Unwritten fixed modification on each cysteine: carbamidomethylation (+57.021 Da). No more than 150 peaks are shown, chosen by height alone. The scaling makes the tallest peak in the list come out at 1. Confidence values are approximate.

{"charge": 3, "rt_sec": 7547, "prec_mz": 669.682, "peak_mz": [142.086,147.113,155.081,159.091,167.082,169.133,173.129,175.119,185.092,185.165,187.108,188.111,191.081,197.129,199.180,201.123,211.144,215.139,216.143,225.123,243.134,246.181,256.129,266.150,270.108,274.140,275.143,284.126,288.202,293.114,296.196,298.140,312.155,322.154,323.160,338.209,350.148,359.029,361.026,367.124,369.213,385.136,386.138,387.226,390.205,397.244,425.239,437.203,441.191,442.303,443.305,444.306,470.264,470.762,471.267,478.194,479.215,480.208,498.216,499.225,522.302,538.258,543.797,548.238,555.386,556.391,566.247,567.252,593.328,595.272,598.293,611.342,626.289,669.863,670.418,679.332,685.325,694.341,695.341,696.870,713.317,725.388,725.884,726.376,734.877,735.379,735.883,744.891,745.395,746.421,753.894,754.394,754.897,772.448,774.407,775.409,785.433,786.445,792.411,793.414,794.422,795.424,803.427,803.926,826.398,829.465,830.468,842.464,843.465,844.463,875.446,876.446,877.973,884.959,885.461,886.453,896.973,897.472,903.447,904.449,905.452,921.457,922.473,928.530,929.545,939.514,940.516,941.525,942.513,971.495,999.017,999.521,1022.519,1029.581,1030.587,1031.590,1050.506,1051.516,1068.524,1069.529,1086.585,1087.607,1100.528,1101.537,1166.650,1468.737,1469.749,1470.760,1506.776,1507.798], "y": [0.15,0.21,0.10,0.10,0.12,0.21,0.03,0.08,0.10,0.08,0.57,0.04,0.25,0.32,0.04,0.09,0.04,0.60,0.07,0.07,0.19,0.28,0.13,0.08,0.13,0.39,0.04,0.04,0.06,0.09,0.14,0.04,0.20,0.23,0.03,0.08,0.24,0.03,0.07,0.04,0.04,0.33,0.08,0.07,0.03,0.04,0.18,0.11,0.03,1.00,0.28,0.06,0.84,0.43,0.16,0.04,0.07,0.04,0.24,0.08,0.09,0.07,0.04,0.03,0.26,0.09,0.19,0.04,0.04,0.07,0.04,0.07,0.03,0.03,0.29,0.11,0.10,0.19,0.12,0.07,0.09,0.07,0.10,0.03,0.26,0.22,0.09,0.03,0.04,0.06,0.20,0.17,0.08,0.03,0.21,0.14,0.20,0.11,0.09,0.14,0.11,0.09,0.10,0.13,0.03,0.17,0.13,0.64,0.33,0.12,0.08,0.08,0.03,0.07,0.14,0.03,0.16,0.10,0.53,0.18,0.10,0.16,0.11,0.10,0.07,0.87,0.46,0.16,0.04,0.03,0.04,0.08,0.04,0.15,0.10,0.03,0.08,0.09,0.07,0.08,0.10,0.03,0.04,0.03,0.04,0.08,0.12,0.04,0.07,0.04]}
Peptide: unknown

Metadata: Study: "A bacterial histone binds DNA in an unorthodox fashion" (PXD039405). Experimental condition: organism: Bdellovibrio bacteriovorus; material: cells; extract: whole cell extract; method: Q Exactive, HCD, 120 min gradient. Digestion protease: trypsin. How were the ions fragmented? By HCD.